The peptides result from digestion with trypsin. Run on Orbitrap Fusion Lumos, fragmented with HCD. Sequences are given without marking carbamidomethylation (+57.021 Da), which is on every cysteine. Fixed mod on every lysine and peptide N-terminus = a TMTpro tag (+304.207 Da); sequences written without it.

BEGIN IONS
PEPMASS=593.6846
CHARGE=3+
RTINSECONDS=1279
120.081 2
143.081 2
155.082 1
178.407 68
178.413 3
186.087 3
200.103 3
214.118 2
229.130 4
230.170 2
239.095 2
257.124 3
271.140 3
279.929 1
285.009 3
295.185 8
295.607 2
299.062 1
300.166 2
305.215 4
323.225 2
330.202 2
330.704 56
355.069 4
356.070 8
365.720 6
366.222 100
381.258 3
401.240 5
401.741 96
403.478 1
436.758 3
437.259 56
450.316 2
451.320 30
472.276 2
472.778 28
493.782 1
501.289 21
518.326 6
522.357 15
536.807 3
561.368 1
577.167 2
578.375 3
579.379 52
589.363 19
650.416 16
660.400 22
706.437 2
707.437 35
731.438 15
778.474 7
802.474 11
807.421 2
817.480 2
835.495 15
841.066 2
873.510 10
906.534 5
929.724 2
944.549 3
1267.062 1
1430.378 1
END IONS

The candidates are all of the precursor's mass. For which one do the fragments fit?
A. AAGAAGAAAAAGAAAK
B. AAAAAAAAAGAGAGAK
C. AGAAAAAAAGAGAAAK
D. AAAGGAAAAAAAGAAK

B.

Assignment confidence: 0.99
Interpreted peaks: 186.087 internal-GAG, 200.103 internal-AAG, 214.118 internal-AAA, 257.124 internal-AGAG, 271.140 internal-AAAG, 305.215 tag ion, 451.320 y1, 518.326 b3, 522.357 y2, 561.368 y3-H2O, 579.379 y3, 589.363 b4, 650.416 y4, 660.400 b5, 707.437 y5, 731.438 b6, 778.474 y6, 802.474 b7, 835.495 y7, 873.510 b8, 906.534 y8, 944.549 b9